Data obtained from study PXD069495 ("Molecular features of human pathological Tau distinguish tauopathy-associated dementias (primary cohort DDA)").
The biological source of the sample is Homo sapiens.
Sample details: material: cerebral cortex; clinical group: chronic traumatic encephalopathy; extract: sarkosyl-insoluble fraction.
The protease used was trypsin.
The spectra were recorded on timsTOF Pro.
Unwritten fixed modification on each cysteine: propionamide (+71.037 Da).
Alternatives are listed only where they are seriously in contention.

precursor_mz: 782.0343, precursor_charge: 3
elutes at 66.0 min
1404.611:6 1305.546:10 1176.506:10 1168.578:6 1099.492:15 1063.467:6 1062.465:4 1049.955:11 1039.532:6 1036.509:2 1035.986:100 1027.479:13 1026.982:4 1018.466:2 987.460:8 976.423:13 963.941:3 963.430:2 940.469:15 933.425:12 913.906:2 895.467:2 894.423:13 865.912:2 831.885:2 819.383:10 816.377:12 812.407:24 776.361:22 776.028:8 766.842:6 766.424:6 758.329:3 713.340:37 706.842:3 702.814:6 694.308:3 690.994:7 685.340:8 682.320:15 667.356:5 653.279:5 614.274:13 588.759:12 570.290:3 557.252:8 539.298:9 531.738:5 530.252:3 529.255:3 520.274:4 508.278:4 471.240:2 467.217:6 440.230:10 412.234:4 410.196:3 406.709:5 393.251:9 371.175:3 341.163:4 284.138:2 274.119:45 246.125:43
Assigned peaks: none
Proposed sequence: no reliable match
Measured neutral mass: 2343.081 Da